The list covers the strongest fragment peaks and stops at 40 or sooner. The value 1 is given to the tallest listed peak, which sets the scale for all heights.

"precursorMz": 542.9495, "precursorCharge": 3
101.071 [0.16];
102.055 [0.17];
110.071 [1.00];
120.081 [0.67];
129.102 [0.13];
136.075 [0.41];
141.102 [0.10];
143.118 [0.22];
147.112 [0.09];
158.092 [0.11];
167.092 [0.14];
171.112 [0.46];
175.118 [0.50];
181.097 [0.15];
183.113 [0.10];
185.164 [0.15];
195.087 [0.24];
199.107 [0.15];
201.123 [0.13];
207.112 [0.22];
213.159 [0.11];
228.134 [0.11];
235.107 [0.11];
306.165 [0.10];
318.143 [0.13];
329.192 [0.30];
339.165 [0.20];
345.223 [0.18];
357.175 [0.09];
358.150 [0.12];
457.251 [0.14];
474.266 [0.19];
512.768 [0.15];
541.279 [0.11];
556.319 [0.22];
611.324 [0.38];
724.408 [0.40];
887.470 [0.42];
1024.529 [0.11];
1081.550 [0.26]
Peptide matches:
#1 PTSFLGHYLHEVAR, probability 0.99
PTMs: none
Formula: C75H111N21O20
Calculated monoisotopic mass: 1625.8314 Da
Mass error: -2.9 ppm
Matched intensity: 74%
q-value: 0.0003
Source protein: Albumin (Alb, P02770)
Location: 155-168
Cleavage: one end was not made by the enzyme
Residues whose order the peaks leave open: P1-T2, S3-L5, V12-A13
Peaks accounted for: 175.118 y1 | 345.223 y3 | 474.266 y4 | 611.324 y5 | 306.165 y5++ | 724.408 y6 | 887.470 y7 | 1024.529 y8 | 512.768 y8++ | 1081.550 y9 | 541.279 y9++ | 199.107 b2 | 158.092 y1-NH3 | 181.097 b2-H2O | 171.112 a2 | 167.092 int GH-CO | 195.087 int GH | 207.112 int SF-CO | 235.107 int SF | 358.150 int GHY | 102.055 immonium E | 110.071 immonium H | 120.081 immonium F | 136.075 immonium Y

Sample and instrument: Sample organism: Rattus norvegicus. Sample details: method: nanoLC-MS/MS, data-dependent acquisition, label-free. Protease: trypsin.